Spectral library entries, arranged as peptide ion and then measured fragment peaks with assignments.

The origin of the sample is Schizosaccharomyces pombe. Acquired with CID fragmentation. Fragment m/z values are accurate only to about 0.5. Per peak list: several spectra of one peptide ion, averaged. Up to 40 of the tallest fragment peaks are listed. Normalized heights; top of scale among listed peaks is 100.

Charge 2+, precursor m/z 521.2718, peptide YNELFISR
	764.4, 100 = y6
	635.4, 80 = y5
	503.1, 77
	375.2, 71 = y3
	278.1, 55 = b2
	504.1, 55
	283.0, 48
	475.2, 48
	512.6, 46 = prec-H2O++
	429.4, 45
	261.1, 42 = b2-NH3
	505.1, 41
	262.2, 40
	407.1, 37 = b3
	281.0, 35
	409.2, 34
	502.3, 32
	765.4, 26 = y6 13C
	636.4, 25 = y5 13C
	667.2, 24 = b5
	282.1, 17
	650.1, 16
	233.1, 15
	485.1, 14
	371.2, 14
	476.2, 14
	498.4, 14
	390.2, 13 = b3-NH3
	221.3, 13
	487.2, 13
	763.3, 12 = b6-NH3
	300.7, 12
	780.2, 12
	408.1, 10 = b3 13C
	486.2, 10
	431.0, 10
	414.8, 9
	477.5, 9
	879.6, 9
	699.6, 9
Reliability: fairly high

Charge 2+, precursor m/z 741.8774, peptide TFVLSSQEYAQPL
	1254.5, 100 = b11
	1126.4, 24 = b10
	229.3, 15 = y2
	1055.4, 13 = b9
	705.3, 11
	732.5, 11 = prec-H2O++
	935.5, 10 = y8
	720.5, 10 = y6
	892.4, 10 = b8
	1236.6, 8 = b11-H2O
	695.3, 8
	724.4, 8
	1135.5, 7 = y10
	1022.3, 7 = y9
	723.2, 7
	718.5, 6
	710.3, 6
	712.2, 5
	671.8, 5
	727.2, 4
	933.5, 4
	666.6, 4
	729.6, 4
	618.5, 4
	647.0, 4
	357.2, 4 = y3
	785.4, 4
	697.2, 4
	763.6, 3
	953.4, 3
	339.4, 3
	548.0, 3
	692.9, 3
	704.0, 3
	713.9, 3
	908.6, 3
	844.6, 3
	626.4, 3
	1108.7, 3
	674.2, 3
Reliability: high

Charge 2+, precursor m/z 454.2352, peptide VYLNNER
	645.3, 100 = y5
	235.2, 25 = a2
	263.1, 24 = b2
	532.2, 21 = y4
	444.9, 20
	646.4, 17 = y5 13C
	445.6, 14
	404.8, 7 = y6++
	436.2, 6
	136.1, 6 = imm Y
	418.3, 6 = y3
	808.4, 5 = y6
	437.2, 4
	376.2, 4 = b3
	665.3, 3
	533.3, 3 = y4 13C
	431.9, 3
	431.6, 3
	323.2, 2 = y5++
	428.4, 2
	236.1, 2
	439.3, 2
	304.1, 2 = y2
	264.2, 2
	401.5, 2
	361.0, 2
	422.8, 2
	175.2, 1
	331.1, 1
	242.3, 1
	325.8, 1
	254.1, 1
	211.2, 1
	423.7, 1
	809.4, 1 = y6 13C
	631.2, 1
	437.6, 1
	442.1, 1
	628.4, 1
	604.3, 1 = b5
Reliability: high

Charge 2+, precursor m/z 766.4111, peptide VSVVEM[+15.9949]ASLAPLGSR
	529.4, 100 = y5
	600.4, 85 = y6
	914.4, 34 = b9-H2O
	985.4, 32
	1003.5, 30 = b10
	713.8, 28
	932.4, 21 = b9
	800.5, 15 = y8
	886.4, 12
	748.2, 12
	730.7, 9
	797.4, 8
	1018.5, 8 = y10
	1147.6, 8 = y11
	601.4, 7 = y6 13C
	871.5, 7 = y9
	757.2, 7
	615.3, 6
	731.1, 5
	753.3, 5
	739.5, 5
	1213.7, 5 = b12
	815.3, 5
	896.2, 5
	732.4, 4 = b7
	530.4, 4 = y5 13C
	565.4, 4
	319.3, 4 = y3
	801.4, 4
	733.7, 4
	967.5, 4
	714.4, 4 = b7-H2O
	843.6, 4
	904.5, 4 = a9
	933.6, 4 = b9 13C
	734.8, 4
	749.5, 3
	1004.7, 3
	744.0, 3
	496.4, 3 = b5-H2O
Reliability: high